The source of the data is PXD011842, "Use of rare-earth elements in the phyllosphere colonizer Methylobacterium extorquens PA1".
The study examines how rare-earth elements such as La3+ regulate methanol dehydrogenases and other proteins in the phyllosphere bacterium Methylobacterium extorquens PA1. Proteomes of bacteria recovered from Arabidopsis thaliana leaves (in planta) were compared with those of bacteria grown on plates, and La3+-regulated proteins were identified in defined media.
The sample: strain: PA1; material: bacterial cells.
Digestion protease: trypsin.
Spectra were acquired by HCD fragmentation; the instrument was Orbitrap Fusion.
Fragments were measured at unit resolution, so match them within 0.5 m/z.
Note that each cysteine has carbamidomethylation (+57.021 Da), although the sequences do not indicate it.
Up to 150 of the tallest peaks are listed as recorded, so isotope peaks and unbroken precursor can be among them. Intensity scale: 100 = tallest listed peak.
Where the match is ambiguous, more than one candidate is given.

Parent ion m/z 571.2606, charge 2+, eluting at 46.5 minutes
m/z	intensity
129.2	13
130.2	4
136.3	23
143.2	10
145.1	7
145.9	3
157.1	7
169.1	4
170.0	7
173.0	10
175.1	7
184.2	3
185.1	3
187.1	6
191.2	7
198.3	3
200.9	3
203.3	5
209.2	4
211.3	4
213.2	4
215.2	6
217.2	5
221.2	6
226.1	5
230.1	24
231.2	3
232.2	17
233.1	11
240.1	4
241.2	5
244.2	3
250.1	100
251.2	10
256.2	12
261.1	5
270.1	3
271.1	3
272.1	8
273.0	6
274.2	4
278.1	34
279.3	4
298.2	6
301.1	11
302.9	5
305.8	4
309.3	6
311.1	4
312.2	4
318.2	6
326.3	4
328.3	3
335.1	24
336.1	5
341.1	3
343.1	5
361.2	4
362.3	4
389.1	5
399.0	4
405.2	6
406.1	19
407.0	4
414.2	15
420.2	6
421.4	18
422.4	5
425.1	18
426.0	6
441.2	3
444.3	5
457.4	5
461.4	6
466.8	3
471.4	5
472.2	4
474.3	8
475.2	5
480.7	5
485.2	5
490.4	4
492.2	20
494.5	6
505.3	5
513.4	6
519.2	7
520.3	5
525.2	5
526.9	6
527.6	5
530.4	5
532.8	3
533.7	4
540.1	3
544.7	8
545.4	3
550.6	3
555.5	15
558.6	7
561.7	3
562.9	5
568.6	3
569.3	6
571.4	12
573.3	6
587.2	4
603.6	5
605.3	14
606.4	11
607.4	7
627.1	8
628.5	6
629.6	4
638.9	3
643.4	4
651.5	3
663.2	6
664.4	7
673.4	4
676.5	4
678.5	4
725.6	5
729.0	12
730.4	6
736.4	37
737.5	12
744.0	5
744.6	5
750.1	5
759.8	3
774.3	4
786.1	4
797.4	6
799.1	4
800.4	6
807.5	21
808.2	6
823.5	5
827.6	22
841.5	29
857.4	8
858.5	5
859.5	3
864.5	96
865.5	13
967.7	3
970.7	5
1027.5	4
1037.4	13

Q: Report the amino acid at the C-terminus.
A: The residue is arginine (R).

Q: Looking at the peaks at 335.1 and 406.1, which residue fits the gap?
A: The distance between the peaks is 71.0, which fits the residue mass of alanine (A), 71.0.

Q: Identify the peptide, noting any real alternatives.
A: NYGAMIMEGR, 99%

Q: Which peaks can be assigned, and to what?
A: 175.1 [y1], 232.2 [y2], 361.2 [y3], 492.2 [y4], 605.3 [y5], 736.4 [y6], 807.5 [y7], 864.5 [y8], 1027.5 [y9], 278.1 [b2], 335.1 [b3], 406.1 [b4], 343.1 [y3-H2O], 261.1 [b2-NH3], 318.2 [b3-NH3], 519.2 [b5-H2O], 250.1 [a2], 407.0 [b4 isotope], 737.5 [y6 isotope], 865.5 [y8 isotope]